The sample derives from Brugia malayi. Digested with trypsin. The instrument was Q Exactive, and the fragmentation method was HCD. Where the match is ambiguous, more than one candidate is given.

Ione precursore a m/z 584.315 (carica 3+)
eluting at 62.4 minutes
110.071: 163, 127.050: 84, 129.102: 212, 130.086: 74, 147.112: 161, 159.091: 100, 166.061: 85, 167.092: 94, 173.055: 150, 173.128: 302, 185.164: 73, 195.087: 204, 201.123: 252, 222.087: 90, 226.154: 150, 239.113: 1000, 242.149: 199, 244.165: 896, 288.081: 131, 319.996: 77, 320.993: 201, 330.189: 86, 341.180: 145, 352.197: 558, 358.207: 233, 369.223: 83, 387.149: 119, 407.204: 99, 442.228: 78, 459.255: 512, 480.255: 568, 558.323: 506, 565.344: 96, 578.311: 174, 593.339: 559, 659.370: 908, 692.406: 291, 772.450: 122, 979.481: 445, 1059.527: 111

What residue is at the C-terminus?
Lysine, K.

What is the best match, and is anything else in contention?
THIQIVGDDLTVTNPK
Confidence: 0.99

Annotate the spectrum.
110.071 [immonium H], 129.102 [y1-18], 130.086 [y1-17], 147.112 [y1], 173.055 [internal-GD], 173.128 [internal-TV-28], 201.123 [internal-TV], 226.154 [y2-18], 239.113 [b2], 242.149 [internal-IQ], 244.165 [y2], 288.081 [internal-GDD], 330.189 [y6(2+)], 341.180 [y3-17], 352.197 [b3], 358.207 [y3], 387.149 [internal-VGDD], 442.228 [y4-17], 459.255 [y4], 480.255 [b4], 558.323 [y5], 565.344 [a5], 578.311 [prec-18(3+)], 593.339 [b5], 659.370 [y6], 692.406 [b6], 772.450 [y7], 979.481 [b9], 1059.527 [y10]

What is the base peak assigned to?
The ion observed at m/z 239.113 is b2. It represents the first 2 residues (TH), charge 1+.

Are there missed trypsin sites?
There are none.

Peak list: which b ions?
b2, b3, b4, b5, b6 and b9.